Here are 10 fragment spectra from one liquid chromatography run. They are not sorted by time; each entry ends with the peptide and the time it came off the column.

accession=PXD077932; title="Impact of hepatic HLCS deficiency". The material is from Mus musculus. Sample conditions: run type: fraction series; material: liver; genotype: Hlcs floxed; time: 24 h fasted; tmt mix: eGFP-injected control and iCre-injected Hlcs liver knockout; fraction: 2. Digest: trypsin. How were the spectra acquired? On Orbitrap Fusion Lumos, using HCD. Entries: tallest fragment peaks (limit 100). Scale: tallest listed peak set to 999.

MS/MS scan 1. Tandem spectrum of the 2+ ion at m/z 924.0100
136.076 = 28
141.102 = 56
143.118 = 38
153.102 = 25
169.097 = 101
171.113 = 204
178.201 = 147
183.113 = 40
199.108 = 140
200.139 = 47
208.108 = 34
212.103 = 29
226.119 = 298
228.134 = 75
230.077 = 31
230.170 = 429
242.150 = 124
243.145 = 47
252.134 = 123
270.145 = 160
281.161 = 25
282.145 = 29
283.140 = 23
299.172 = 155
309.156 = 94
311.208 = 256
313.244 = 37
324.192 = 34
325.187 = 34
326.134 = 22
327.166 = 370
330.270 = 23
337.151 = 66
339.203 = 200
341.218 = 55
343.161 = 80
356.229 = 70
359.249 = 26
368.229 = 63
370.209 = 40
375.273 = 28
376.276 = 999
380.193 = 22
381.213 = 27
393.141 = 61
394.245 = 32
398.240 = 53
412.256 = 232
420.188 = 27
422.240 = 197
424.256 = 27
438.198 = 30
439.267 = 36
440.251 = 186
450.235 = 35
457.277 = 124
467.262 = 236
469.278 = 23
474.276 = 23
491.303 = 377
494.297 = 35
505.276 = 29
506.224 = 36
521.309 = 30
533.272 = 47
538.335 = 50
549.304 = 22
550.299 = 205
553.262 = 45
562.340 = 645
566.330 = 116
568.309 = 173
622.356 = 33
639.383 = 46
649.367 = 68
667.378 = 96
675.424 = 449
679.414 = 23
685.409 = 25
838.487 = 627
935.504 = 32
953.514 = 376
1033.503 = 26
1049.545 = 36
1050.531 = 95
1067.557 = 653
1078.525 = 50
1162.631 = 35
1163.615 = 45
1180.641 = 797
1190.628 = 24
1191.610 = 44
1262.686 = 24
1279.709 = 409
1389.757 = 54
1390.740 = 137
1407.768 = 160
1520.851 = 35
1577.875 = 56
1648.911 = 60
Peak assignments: 136.076: imm Y, 141.102: PA-CO internal, 169.097: PA internal, 171.113: a2, 199.108: b2, 200.139: QV-CO internal, 226.119: PAG internal, 228.134: QV internal, 230.077: ND internal, 230.170: cleaved tag, 242.150: a3, 252.134: b3-H2O, 270.145: b3, 299.172: a4, 309.156: b4-H2O, 327.166: b4, 339.203: PAGL internal, 341.218: LQV internal, 343.161: LND internal, 359.249: y1-NH3, 370.209: AGLQ internal, 376.276: y1, 393.141: NDY internal, 398.240: GLQV internal, 412.256: a5, 422.240: b5-H2O, 440.251: b5, 467.262: PAGLQ internal, 474.276: y2-NH3, 491.303: y2, 506.224: LNDY internal, 550.299: b6-H2O, 562.340: y3, 566.330: PAGLQV internal, 568.309: b6, 639.383: a7, 649.367: b7-H2O, 667.378: b7, 675.424: y4, 838.487: y5, 935.504: y6-H2O, 953.514: y6, 1049.545: y7-H2O, 1050.531: y7-NH3, 1067.557: y7, 1162.631: y8-H2O, 1163.615: y8-NH3, 1180.641: y8, 1262.686: y9-NH3, 1279.709: y9, 1389.757: y10-H2O, 1390.740: y10-NH3, 1407.768: y10, 1520.851: y11, 1577.875: y12, 1648.911: y13
ID: TPAGLQVLNDYLADK[TMT6plex], confident, 99%
Retention time: 60.4 min

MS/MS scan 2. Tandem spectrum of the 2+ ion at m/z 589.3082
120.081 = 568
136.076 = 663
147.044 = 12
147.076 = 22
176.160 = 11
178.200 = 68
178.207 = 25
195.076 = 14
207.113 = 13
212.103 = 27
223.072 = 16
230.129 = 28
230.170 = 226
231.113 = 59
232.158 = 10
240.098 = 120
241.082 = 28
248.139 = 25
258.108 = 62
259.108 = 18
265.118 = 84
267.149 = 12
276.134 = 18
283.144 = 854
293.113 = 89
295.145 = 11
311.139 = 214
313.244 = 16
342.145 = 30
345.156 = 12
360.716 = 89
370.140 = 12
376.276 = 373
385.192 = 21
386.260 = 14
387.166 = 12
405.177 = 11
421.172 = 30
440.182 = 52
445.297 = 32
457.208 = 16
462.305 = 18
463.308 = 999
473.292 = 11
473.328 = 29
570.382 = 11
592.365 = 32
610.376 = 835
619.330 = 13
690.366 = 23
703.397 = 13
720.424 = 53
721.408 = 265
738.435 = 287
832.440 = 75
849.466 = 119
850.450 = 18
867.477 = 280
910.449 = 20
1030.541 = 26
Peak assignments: 120.081: imm F, 136.076: imm Y, 230.170: cleaved tag, 240.098: EQ-H2O internal, 248.139: QF-CO internal, 258.108: EQ internal, 265.118: YE-CO internal, 276.134: QF internal, 283.144: a2, 293.113: YE internal, 311.139: b2, 360.716: y4-H2O++, 376.276: y1, 387.166: EQF-H2O internal, 405.177: EQF internal, 421.172: YEQ internal, 440.182: b3, 445.297: y2-H2O, 463.308: y2, 592.365: y3-H2O, 610.376: y3, 720.424: y4-H2O, 721.408: y4-NH3, 738.435: y4, 849.466: y5-H2O, 850.450: y5-NH3, 867.477: y5, 1030.541: y6
ID: FYEQFSK[TMT6plex], confident, 99%
Retention time: 32.2 min

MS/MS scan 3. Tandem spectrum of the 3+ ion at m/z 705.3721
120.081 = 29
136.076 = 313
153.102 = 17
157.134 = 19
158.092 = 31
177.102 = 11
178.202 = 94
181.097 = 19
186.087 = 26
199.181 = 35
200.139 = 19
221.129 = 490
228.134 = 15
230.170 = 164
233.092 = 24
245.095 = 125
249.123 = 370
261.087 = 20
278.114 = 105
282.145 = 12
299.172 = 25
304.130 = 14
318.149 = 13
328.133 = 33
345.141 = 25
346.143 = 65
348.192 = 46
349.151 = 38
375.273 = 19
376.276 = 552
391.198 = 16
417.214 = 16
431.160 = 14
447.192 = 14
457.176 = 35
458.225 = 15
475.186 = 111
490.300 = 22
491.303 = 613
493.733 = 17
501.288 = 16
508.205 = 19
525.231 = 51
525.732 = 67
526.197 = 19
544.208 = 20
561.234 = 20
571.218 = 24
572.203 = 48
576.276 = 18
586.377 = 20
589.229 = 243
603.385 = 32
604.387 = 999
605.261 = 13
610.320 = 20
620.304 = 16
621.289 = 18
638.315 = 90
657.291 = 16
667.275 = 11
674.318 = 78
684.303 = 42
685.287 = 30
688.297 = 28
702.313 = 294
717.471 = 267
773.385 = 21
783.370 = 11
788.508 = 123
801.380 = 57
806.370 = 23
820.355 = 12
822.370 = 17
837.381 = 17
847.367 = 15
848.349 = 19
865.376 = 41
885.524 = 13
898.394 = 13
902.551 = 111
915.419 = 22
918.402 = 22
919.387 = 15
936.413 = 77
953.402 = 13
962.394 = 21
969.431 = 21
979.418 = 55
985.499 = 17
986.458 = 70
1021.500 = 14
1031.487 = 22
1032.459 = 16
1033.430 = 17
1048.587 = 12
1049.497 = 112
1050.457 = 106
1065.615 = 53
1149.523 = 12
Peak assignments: 120.081: imm F, 136.076: imm Y, 158.092: NA-CO internal, 186.087: NA internal, 200.139: NI-CO internal, 221.129: a2, 228.134: NI internal, 230.170: cleaved tag, 245.095: PM[Oxidation] internal, 249.123: b2, 278.114: YN internal, 299.172: NAI internal, 328.133: PM[Oxidation]T-H2O internal, 345.141: TEN internal, 346.143: PM[Oxidation]T internal, 348.192: b3, 349.151: YNA internal, 376.276: y1, 391.198: NIY internal, 458.225: TENI internal, 475.186: PM[Oxidation]TE internal, 491.303: y2, 586.377: y3-H2O, 589.229: PM[Oxidation]TEN internal, 604.387: y3, 702.313: PM[Oxidation]TENI internal, 717.471: y4, 788.508: y5, 822.370: b7, 885.524: y6-NH3, 902.551: y6, 918.402: b8-H2O, 919.387: b8-NH3, 936.413: b8, 985.499: b9-CH4SO, 1021.500: a9, 1031.487: b9-H2O, 1048.587: y7-NH3, 1049.497: b9, 1065.615: y7
ID: TFVPM[Oxidation]TENIYNAIIDK[TMT6plex], probable, 95%
Retention time: 59.0 min

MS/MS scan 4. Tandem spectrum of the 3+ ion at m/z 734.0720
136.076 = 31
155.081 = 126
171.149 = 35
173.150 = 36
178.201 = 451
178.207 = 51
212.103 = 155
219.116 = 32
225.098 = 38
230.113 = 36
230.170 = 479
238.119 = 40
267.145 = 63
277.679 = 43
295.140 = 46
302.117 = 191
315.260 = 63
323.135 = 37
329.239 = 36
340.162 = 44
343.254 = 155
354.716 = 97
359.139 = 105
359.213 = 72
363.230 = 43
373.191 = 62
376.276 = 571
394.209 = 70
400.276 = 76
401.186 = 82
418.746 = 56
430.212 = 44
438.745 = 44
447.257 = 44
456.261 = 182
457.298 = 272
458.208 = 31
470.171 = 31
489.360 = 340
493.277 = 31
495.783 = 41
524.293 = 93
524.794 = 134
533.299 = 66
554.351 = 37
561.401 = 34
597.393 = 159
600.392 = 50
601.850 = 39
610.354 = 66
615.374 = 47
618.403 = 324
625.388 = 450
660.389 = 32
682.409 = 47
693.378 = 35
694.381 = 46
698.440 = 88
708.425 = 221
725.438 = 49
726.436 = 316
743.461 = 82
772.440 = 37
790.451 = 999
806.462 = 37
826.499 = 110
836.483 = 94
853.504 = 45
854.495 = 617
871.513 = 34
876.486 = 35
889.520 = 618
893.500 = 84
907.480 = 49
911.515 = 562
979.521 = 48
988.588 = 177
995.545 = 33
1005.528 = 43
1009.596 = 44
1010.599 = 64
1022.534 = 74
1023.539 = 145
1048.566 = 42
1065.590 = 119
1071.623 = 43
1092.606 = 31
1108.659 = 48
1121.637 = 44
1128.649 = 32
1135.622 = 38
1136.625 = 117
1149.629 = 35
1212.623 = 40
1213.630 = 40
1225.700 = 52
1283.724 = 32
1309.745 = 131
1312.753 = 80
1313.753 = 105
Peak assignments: 155.081: GP internal, 212.103: GGP internal, 230.113: TQ internal, 230.170: cleaved tag, 302.117: PGM[Oxidation] internal, 315.260: a1, 340.162: QGPG internal, 343.254: b1, 359.139: GPGM[Oxidation] internal, 376.276: y1, 400.276: b2, 401.186: PGM[Oxidation]V internal, 457.298: b3, 489.360: y2, 554.351: b4, 597.393: a5, 600.392: y3-H2O, 618.403: y3, 625.388: b5, 698.440: a6, 708.425: b6-H2O, 726.436: b6, 772.440: y5-H2O, 790.451: y5, 826.499: a7, 836.483: b7-H2O, 854.495: b7, 871.513: y6-H2O, 889.520: y6, 893.500: b8-H2O, 911.515: b8, 988.588: y7, 1048.566: b10-NH3, 1065.590: b10, 1071.623: y8-CH4SO, 1128.649: y9-CH4SO, 1135.622: y8, 1212.623: b11, 1213.630: b11 M+1, 1225.700: y10-CH4SO
ID: [TMT6plex]-IGGPATQGPGM[Oxidation]VVGDELK[TMT6plex], confident, 99%
Retention time: 44.3 min

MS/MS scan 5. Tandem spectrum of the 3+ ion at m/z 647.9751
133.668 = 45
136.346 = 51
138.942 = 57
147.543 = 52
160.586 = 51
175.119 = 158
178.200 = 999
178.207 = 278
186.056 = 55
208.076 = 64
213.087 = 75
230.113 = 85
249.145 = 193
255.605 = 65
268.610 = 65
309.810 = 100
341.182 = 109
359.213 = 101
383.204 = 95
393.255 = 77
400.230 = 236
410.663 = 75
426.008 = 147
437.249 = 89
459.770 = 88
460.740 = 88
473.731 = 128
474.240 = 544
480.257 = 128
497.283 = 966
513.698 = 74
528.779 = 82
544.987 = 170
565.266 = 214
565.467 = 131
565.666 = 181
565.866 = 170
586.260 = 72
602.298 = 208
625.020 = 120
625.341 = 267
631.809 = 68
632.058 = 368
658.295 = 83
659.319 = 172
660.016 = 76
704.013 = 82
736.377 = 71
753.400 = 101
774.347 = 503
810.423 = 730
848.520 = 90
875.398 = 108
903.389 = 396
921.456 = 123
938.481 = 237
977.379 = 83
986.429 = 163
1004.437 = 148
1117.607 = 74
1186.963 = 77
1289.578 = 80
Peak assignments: 175.119: y1, 230.113: TQ internal, 249.145: y4++, 359.213: b1, 383.204: y3-NH3, 400.230: y3, 474.240: b2, 480.257: y4-NH3, 497.283: y4, 602.298: b3, 625.341: y5, 659.319: b4, 736.377: y6-NH3, 753.400: y6, 774.347: b5, 810.423: y7, 875.398: a6, 903.389: b6, 921.456: y8-NH3, 938.481: y8, 986.429: b7-H2O, 1004.437: b7
ID: [TMT6plex]-EN[Deamidated]QGDETQGQQPPQR, confident, 99%
Retention time: 14.5 min

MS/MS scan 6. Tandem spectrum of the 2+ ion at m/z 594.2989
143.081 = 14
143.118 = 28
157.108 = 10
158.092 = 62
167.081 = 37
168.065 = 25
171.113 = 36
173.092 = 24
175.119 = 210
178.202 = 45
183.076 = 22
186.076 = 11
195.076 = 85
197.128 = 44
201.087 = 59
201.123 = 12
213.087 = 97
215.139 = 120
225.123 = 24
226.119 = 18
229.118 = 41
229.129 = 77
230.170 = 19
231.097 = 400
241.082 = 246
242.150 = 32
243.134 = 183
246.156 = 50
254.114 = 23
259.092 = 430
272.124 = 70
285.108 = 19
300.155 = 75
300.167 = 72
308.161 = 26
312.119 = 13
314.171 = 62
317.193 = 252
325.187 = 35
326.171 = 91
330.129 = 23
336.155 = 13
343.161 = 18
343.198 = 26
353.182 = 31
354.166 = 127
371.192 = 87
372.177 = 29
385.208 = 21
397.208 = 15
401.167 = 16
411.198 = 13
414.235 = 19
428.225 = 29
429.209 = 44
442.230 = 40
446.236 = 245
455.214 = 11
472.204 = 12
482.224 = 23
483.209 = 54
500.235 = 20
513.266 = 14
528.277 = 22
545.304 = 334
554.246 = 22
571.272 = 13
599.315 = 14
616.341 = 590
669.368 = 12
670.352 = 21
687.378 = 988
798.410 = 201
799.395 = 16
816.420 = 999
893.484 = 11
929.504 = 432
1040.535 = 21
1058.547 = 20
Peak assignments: 143.081: AA internal, 143.118: AV-CO internal, 157.108: y1-H2O, 158.092: y1-NH3, 171.113: AV internal, 173.092: EA-CO internal, 175.119: y1, 183.076: EA-H2O internal, 201.087: EA internal, 201.123: VE-CO internal, 215.139: EI-CO internal, 225.123: EI-H2O internal, 229.118: VE internal, 229.129: y2-NH3, 231.097: a2, 241.082: b2-H2O, 242.150: AAV internal, 243.134: EI internal, 246.156: y2, 254.114: EAA-H2O internal, 259.092: b2, 272.124: EAA internal, 300.155: AVE internal, 300.167: y3-NH3, 314.171: IEA internal, 317.193: y3, 354.166: b3-H2O, 371.192: EAAV internal, 372.177: b3, 385.208: IEAA internal, 428.225: y4-H2O, 429.209: y4-NH3, 446.236: y4, 483.209: b4-H2O, 528.277: y5-NH3, 545.304: y5, 554.246: b5-H2O, 599.315: y6-NH3, 616.341: y6, 669.368: y7-H2O, 670.352: y7-NH3, 687.378: y7, 798.410: y8-H2O, 799.395: y8-NH3, 816.420: y8, 929.504: y9, 1040.535: y10-H2O, 1058.547: y10
ID: EEIEAAVEAAR, confident, 99%
Retention time: 28.9 min

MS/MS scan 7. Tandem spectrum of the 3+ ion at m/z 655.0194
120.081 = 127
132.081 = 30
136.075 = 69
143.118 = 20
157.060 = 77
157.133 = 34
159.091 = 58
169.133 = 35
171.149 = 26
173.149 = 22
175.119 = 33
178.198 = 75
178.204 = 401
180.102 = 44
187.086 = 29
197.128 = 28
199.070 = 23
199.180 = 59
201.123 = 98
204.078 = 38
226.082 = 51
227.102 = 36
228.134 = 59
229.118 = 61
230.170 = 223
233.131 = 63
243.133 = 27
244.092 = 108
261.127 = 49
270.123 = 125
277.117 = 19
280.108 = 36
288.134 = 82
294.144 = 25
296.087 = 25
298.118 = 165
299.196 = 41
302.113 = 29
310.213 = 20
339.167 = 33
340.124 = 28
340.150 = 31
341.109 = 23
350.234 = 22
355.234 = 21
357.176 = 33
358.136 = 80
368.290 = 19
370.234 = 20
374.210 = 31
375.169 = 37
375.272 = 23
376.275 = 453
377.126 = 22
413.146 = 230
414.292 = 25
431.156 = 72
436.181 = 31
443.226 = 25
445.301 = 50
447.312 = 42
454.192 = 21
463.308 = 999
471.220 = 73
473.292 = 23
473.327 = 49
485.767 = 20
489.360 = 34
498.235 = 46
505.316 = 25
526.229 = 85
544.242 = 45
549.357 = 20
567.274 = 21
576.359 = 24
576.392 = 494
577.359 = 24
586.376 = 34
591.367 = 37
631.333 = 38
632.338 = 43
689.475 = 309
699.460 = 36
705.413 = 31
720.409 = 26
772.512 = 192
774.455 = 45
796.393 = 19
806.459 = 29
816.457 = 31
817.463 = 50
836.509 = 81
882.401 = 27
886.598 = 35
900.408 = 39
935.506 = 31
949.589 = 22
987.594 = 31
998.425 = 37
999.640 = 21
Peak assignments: 159.091: imm W, 201.123: LS internal, 226.082: NE-H2O internal, 228.134: LN internal, 229.118: DL internal, 230.170: cleaved tag, 233.131: IM[Oxidation]-CO internal, 244.092: NE internal, 261.127: IM[Oxidation] internal, 288.134: a2, 298.118: b2-H2O, 302.113: WD internal, 339.167: LNE-H2O internal, 340.124: NEN-H2O internal, 357.176: LNE internal, 358.136: NEN internal, 374.210: IM[Oxidation]L internal, 375.169: NIM[Oxidation] internal, 376.275: y1, 413.146: b3-H2O, 431.156: b3, 445.301: y2-H2O, 463.308: y2, 471.220: LNEN internal, 526.229: b4-H2O, 544.242: b4, 576.392: y3, 689.475: y4, 772.512: y5-CH4SO, 836.509: y5, 882.401: b7-H2O, 900.408: b7, 949.589: y6, 999.640: y7-CH4SO
ID: EWDLLNENIM[Oxidation]LLSK[TMT6plex], confident, 99%
Retention time: 66.7 min

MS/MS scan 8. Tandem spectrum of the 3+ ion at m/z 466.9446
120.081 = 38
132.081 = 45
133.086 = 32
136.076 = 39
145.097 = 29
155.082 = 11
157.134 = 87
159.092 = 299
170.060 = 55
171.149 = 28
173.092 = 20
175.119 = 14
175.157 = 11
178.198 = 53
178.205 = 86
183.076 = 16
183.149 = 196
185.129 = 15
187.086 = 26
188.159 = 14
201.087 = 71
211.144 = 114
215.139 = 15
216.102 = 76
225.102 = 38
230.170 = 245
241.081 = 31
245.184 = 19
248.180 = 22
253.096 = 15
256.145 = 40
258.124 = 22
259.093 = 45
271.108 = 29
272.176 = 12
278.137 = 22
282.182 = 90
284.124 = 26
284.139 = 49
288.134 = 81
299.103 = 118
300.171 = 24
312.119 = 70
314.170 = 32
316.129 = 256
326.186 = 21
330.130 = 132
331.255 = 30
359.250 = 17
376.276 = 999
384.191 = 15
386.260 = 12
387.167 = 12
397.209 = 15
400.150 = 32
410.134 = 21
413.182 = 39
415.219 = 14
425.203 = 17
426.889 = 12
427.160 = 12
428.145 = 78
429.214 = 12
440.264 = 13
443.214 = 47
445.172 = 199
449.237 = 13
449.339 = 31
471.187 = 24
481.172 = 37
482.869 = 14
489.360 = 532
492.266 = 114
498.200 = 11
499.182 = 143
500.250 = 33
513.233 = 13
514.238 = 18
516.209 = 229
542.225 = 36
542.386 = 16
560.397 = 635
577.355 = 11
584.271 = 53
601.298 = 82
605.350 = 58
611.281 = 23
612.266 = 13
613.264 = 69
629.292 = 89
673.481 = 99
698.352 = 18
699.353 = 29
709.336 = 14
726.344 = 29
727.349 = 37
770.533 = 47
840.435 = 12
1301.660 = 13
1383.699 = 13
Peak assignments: 157.134: AI-CO internal, 159.092: imm W, 173.092: EA-CO internal, 183.076: EA-H2O internal, 183.149: IP-CO internal, 185.129: AI internal, 201.087: EA internal, 211.144: IP internal, 230.170: cleaved tag, 241.081: EE-H2O internal, 245.184: y2++, 259.093: EE internal, 282.182: AIP internal, 288.134: a2, 312.119: EEA-H2O internal, 314.170: EAI internal, 316.129: b2, 330.130: EEA internal, 359.250: y1-NH3, 376.276: y1, 427.160: b3-H2O, 443.214: EEAI internal, 445.172: b3, 489.360: y2, 498.200: b4-H2O, 516.209: b4, 542.386: y3-H2O, 560.397: y3, 601.298: a5, 611.281: b5-H2O, 629.292: b5, 673.481: y4, 698.352: a6, 726.344: b6, 770.533: y5
ID: WEEAIPLALK[TMT6plex], confident, 99%
Retention time: 54.0 min

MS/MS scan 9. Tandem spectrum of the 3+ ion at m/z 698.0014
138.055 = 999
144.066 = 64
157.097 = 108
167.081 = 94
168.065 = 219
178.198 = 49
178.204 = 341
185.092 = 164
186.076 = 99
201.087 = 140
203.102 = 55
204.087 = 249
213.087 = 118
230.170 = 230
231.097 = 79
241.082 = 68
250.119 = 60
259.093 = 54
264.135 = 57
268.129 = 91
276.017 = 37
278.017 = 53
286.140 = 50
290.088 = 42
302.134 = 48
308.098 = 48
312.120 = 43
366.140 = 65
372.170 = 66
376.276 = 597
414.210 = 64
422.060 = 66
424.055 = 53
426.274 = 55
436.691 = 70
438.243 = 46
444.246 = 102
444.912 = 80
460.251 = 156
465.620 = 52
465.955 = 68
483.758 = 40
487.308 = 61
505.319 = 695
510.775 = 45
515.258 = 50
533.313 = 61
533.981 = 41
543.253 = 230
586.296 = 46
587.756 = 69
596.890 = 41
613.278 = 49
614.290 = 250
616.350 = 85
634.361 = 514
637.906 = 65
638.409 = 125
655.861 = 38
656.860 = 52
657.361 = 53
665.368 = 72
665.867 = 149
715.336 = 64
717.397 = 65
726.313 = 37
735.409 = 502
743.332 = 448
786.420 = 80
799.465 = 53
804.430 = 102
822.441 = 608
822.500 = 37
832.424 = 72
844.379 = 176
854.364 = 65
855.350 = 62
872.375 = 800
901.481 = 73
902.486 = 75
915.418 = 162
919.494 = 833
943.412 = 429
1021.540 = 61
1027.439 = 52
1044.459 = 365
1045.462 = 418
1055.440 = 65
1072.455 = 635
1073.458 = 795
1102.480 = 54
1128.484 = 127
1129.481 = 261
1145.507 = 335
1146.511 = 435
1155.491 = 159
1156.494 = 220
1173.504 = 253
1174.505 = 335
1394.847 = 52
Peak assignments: 157.097: PS-CO internal, 167.081: PS-H2O internal, 185.092: PS internal, 201.087: EA internal, 203.102: ET-CO internal, 213.087: ET-H2O internal, 230.170: cleaved tag, 231.097: ET internal, 241.082: EE-H2O internal, 259.093: EE internal, 268.129: TPS-H2O internal, 286.140: TPS internal, 302.134: AET internal, 372.170: b6++, 376.276: y1, 414.210: b3, 436.691: b7++, 460.251: y6++, 487.308: y2-H2O, 505.319: y2, 510.775: y7++, 515.258: a4, 543.253: b4, 586.296: a5, 614.290: b5, 616.350: y3-H2O, 634.361: y3, 715.336: a6, 717.397: y4-H2O, 735.409: y4, 743.332: b6, 804.430: y5-H2O, 822.441: y5, 844.379: a7, 854.364: b7-H2O, 855.350: b7-NH3, 872.375: b7, 901.481: y6-H2O, 902.486: y6-H2O M+1, 915.418: a8, 919.494: y6, 943.412: b8, 1044.459: a9, 1045.462: a9 M+1, 1072.455: b9, 1073.458: b9 M+1, 1145.507: a10, 1146.511: a10 M+1, 1155.491: b10-H2O, 1156.494: b10-H2O M+1, 1173.504: b10, 1174.505: b10 M+1
ID: REQEAEEAETPSTEEK[TMT6plex], confident, 99%
Retention time: 16.4 min

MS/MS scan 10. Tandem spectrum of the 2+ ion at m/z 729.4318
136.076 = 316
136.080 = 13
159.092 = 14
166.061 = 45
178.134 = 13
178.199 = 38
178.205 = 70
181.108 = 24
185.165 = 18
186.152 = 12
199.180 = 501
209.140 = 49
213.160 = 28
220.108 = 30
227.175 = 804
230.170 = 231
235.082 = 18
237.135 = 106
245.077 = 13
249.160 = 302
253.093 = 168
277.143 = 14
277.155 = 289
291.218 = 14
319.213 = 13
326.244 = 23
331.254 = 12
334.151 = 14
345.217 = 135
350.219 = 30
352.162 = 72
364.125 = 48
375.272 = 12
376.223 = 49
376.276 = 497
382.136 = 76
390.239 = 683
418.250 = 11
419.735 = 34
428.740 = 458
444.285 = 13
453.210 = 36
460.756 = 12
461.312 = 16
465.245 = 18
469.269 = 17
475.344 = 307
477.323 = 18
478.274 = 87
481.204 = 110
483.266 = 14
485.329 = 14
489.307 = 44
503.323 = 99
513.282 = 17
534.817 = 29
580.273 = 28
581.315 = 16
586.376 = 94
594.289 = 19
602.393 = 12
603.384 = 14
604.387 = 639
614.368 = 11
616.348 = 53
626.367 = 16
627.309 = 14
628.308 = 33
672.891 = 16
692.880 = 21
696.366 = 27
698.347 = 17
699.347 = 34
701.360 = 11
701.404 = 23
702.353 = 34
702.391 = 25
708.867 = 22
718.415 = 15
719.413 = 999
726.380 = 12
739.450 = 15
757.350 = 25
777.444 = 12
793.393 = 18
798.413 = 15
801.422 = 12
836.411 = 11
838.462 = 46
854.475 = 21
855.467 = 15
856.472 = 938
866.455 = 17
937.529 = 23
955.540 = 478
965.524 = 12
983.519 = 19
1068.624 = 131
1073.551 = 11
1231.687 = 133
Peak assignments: 136.076: imm Y, 185.165: IV-CO internal, 199.180: a2, 209.140: VH-CO internal, 213.160: IV internal, 227.175: b2, 230.170: cleaved tag, 237.135: VH internal, 245.077: DE internal, 249.160: IY-CO internal, 253.093: HD internal, 277.155: IY internal, 350.219: IVH internal, 352.162: VHD internal, 364.125: HDE-H2O internal, 376.223: YIV internal, 376.276: y1, 382.136: HDE internal, 390.239: b3, 419.735: y5-H2O++, 428.740: y5++, 465.245: IVHD internal, 469.269: y6-H2O++, 475.344: y2, 478.274: y6++, 481.204: VHDE internal, 489.307: IYIV internal, 503.323: b4, 513.282: YIVH internal, 534.817: y7++, 586.376: y3-H2O, 602.393: b5, 604.387: y3, 616.348: y8++, 672.891: y9++, 701.404: y4-H2O, 702.391: y4-NH3, 719.413: y4, 739.450: b6, 838.462: y5-H2O, 854.475: b7, 856.472: y5, 937.529: y6-H2O, 955.540: y6, 983.519: b8, 1068.624: y7, 1231.687: y8
ID: IIYIVHDEVK[TMT6plex], confident, 99%
Retention time: 32.1 min